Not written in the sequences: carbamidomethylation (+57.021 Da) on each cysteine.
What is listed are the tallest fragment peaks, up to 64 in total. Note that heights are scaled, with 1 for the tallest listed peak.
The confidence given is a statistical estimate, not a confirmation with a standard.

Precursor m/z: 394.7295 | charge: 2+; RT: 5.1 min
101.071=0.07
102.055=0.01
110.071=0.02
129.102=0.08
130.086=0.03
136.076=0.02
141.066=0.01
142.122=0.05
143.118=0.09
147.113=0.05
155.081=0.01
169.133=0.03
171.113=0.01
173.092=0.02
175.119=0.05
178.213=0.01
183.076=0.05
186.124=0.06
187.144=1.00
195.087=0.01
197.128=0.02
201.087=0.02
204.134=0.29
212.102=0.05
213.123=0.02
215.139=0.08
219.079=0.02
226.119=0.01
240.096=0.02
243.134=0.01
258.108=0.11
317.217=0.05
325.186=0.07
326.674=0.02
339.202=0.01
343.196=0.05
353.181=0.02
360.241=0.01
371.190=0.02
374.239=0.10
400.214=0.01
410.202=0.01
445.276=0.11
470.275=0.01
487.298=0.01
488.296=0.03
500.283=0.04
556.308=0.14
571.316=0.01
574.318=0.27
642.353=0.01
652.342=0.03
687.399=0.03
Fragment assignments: 102.055 (imm(E)); 129.102 (y1-H2O); 130.086 (y1-NH3); 143.118 (internal GI-CO); 147.113 (y1); 171.113 (internal GI); 173.092 (internal EA-CO); 183.076 (internal EA-H2O); 186.124 (y2-H2O); 187.144 (a2); 197.128 (b2-H2O); 201.087 (internal EA); 204.134 (y2); 215.139 (b2); 240.096 (internal EAG-H2O); 243.134 (internal IE); 258.108 (internal EAG); 317.217 (y3); 371.190 (internal IEAG); 374.239 (y4); 445.276 (y5); 556.308 (y6-H2O); 574.318 (y6); 687.399 (y7)
Top candidate: TIEAGIGK [secure, 99%]
Modified residues: none
Chemical formula: C34H61N9O12
Monoisotopic mass: 787.4440 Da
Precursor mass error: +0.6 ppm
Bond coverage: 7 of 7
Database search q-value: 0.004
Neutral mass: 787.444 Da
Order not shown by the fragments: none

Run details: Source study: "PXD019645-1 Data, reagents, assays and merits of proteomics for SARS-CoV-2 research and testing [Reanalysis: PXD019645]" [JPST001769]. The protease used was trypsin. The data come from Orbitrap Fusion Lumos.